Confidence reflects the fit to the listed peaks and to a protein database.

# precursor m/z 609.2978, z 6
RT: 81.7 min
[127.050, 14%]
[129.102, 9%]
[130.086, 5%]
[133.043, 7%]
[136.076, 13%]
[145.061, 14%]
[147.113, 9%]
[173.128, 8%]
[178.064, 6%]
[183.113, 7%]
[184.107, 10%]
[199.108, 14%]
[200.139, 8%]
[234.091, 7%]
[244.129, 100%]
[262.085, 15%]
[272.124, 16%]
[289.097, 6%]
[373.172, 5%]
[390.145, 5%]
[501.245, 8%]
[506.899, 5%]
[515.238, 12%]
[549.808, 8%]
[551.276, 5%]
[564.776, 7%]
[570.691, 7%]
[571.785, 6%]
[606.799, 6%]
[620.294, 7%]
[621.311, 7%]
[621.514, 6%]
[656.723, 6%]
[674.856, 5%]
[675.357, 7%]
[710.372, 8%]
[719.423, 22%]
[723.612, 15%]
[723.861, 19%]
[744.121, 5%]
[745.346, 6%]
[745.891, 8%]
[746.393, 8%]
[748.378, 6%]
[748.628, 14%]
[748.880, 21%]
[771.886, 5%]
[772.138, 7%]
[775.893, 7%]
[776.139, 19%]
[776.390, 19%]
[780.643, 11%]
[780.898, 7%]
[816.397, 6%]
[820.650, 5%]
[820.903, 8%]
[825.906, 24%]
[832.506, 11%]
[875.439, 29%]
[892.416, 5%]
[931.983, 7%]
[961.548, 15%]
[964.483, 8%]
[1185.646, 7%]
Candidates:
1. [+57.0215]-DVTC[+57.0215]QVAYSRIEGDHIVC[+57.0215]AAYSHELPRYGVK, 70%
Measured neutral mass: 3649.743 Da
Peak annotations: 244.129 = a2; 875.439 = y15++; 825.906 = y14++; 719.423 = y6; 272.124 = b2; 961.548 = y8; 262.085 = internal TC[+57.0215]; 145.061 = a1; 136.076 = immonium Y; 832.506 = y7; 129.102 = y1-H2O; 147.113 = y1; 549.808 = y9++; 746.393 = y13++ isotope; 964.483 = y25+++; 710.372 = y12++; 745.891 = y13++; 234.091 = internal TC[+57.0215]-CO; 133.043 = immonium C(cam); 675.357 = y11++ isotope; 1185.646 = y10; 931.983 = y16++; 289.097 = internal C[+57.0215]Q; 373.172 = b3; 674.856 = y11++; 390.145 = internal TC[+57.0215]Q; 130.086 = y1-NH3

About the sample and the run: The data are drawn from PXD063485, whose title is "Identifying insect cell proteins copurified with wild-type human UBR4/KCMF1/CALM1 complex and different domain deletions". The sample was prepared from Trichoplusia ni. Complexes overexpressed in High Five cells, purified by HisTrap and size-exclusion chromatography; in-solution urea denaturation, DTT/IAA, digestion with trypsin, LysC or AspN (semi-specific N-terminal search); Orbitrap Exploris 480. Conditions of this sample: strain: High Five cells; material: purified recombinant human UBR4/KCMF1/CALM1 complex with copurified insect proteins; extract: HisTrap affinity and size-exclusion purification. Digestion enzyme: trypsin. Instrument: Orbitrap Exploris 480; fragmentation: HCD.